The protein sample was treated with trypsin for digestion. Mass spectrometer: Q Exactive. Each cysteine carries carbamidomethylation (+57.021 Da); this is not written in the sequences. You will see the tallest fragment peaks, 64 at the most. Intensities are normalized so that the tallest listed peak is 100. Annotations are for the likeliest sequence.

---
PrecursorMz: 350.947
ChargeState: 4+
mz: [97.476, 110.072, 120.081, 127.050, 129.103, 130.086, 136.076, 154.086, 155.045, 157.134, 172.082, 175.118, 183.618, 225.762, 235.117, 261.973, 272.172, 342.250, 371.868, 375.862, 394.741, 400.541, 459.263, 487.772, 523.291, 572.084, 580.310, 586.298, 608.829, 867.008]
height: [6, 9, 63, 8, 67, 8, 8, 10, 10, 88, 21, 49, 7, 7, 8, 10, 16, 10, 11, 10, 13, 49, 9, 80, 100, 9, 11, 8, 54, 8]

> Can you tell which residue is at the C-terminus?
Residue: arginine (R).

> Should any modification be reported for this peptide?
Yes. Mods: deamidation on Q7.

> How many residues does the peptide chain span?
A total of 13 residues.

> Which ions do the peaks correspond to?
175.118 (y1 +R), 394.741 (y6++), 459.263 (y7++ +Q[Deamidated]), 487.772 (y8++ +G), 523.291 (y9++ +A), 580.310 (y10++ +N), 608.829 (y11++ +G), 157.134 (a2)

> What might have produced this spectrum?
1. ALGNAGQ[Deamidated]RESIKR (0.98)